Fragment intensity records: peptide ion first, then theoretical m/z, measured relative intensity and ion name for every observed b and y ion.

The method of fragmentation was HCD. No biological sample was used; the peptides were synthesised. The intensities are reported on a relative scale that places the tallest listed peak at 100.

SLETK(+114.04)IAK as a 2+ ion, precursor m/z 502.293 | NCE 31
147.113 : 13 = y1
201.123 : 47 = b2
218.150 : 12 = y2
330.166 : 6 = b3
331.234 : 12 = y3
402.235 : 1 = y6²⁺
431.214 : 1 = b4
458.777 : 5 = y7²⁺
573.372 : 14 = y4
673.352 : 1 = b5
674.420 : 47 = y5
786.436 : 8 = b6
803.462 : 100 = y6
857.473 : 1 = b7
916.546 : 2 = y7

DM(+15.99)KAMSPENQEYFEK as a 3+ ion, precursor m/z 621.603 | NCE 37
147.113 : 60 = y1
263.070 : 38 = b2
276.155 : 45 = y2
391.165 : 12 = b3
423.224 : 100 = y3
586.287 : 93 = y4
593.242 : 14 = b5
680.274 : 45 = b6
715.330 : 56 = y5
843.388 : 14 = y6
957.431 : 46 = y7
1086.474 : 10 = y8

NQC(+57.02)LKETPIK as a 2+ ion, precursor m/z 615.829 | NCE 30
147.113 : 74 = y1
260.197 : 13 = y2
357.250 : 100 = y3
458.297 : 67 = y4
494.778 : 6 = y8²⁺
558.808 : 6 = y9²⁺
587.340 : 78 = y5
874.409 : 10 = b7
1084.546 : 5 = b9

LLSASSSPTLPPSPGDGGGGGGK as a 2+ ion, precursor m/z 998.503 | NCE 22
489.242 : 1 = y7
646.341 : 4 = b7
758.343 : 9 = y10
844.441 : 3 = b9
845.375 : 1 = y11
885.419 : 3 = y21²⁺
942.428 : 2 = y12
957.525 : 30 = b10
1039.480 : 100 = y13
1152.564 : 2 = y14
1238.663 : 3 = b13
1350.665 : 15 = y16
1437.697 : 2 = y17
1524.729 : 2 = y18
1611.761 : 1 = y19

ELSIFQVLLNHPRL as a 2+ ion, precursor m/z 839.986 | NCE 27
132.102 : 1 = y1
243.134 : 13 = b2
288.203 : 4 = y2
330.166 : 31 = b3
385.256 : 100 = y3
443.250 : 11 = b4
481.301 : 1 = y8²⁺
522.315 : 45 = y4
545.330 : 6 = y9²⁺
590.318 : 8 = b5
618.864 : 34 = y10²⁺
636.358 : 46 = y5
675.406 : 17 = y11²⁺
718.377 : 10 = b6
718.922 : 46 = y12²⁺
749.442 : 51 = y6
774.438 : 11 = b13²⁺
775.464 : 8 = y13²⁺
817.445 : 18 = b7
862.526 : 78 = y7
930.529 : 8 = b8
961.594 : 44 = y8
1043.614 : 4 = b9
1089.653 : 43 = y9
1157.656 : 3 = b10
1236.721 : 58 = y10
1294.715 : 18 = b11
1349.805 : 6 = y11
1436.837 : 8 = y12

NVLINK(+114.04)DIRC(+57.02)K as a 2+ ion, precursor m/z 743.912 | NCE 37
214.119 : 89 = b2
307.143 : 10 = y2
327.203 : 55 = b3
463.245 : 16 = y3
524.272 : 19 = y7²⁺
576.329 : 47 = y4
580.814 : 9 = y8²⁺
637.356 : 20 = y9²⁺
691.356 : 20 = y5
933.493 : 20 = y6
1047.536 : 100 = y7
1160.620 : 76 = y8
1273.704 : 58 = y9

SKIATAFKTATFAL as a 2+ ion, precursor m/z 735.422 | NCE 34
132.102 : 14 = y1
203.139 : 19 = y2
216.134 : 100 = b2
329.218 : 56 = b3
350.207 : 3 = y3
376.221 : 27 = y7²⁺
400.255 : 21 = b4
424.255 : 4 = b8²⁺
501.303 : 12 = b5
572.340 : 9 = b6
623.340 : 2 = y6
634.356 : 2 = b12²⁺
669.874 : 2 = b13²⁺
719.409 : 9 = b7
751.435 : 10 = y7
847.504 : 5 = b8
898.503 : 6 = y8
948.551 : 3 = b9
969.540 : 5 = y9
1019.588 : 4 = b10
1070.588 : 7 = y10
1120.636 : 5 = b11
1141.625 : 12 = y11
1254.709 : 5 = y12
1267.704 : 2 = b12
1338.742 : 2 = b13

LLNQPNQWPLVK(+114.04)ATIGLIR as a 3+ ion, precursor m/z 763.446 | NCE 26
175.119 : 5 = y1
227.175 : 17 = b2
288.203 : 3 = y2
341.218 : 20 = b3
401.287 : 1 = y3
458.309 : 10 = y4
469.277 : 16 = b4
493.311 : 11 = y8²⁺
542.846 : 9 = y9²⁺
571.393 : 6 = y5
647.914 : 25 = y11²⁺
672.440 : 11 = y6
740.954 : 8 = y12²⁺
743.477 : 16 = y7
808.431 : 6 = b7
862.004 : 3 = y14²⁺
910.531 : 100 = y15²⁺
985.615 : 16 = y8
994.510 : 9 = b8
1031.581 : 30 = y17²⁺
1084.684 : 5 = y9
1204.647 : 2 = b10
1294.821 : 14 = y11
1303.716 : 5 = b11

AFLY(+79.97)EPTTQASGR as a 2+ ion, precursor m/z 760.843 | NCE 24
175.119 : 1 = y1
219.113 : 30 = b2
232.140 : 2 = y2
319.172 : 9 = y3
332.197 : 17 = b3
390.210 : 10 = y4
518.268 : 7 = y5
575.227 : 26 = b4
619.316 : 8 = y6
651.790 : 84 = y11²⁺
704.269 : 39 = b5
720.363 : 2 = y7
725.324 : 10 = y12²⁺
817.416 : 100 = y8
902.370 : 2 = b7
946.459 : 36 = y9
1003.417 : 2 = b8
1131.476 : 2 = b9
1189.489 : 53 = y10
1202.513 : 2 = b10
1302.573 : 11 = y11

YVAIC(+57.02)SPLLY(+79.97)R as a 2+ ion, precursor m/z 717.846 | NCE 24
175.119 : 4 = y1
263.139 : 60 = b2
334.176 : 87 = b3
418.149 : 10 = y2
447.260 : 27 = b4
494.720 : 29 = y7²⁺
531.233 : 6 = y3
551.262 : 26 = y8²⁺
586.780 : 63 = y9²⁺
607.291 : 12 = b5
636.315 : 7 = y10²⁺
644.317 : 3 = y4
694.323 : 7 = b6
741.370 : 55 = y5
828.402 : 68 = y6
904.460 : 2 = b8
988.432 : 100 = y7
1017.544 : 3 = b9
1101.516 : 46 = y8
1172.553 : 75 = y9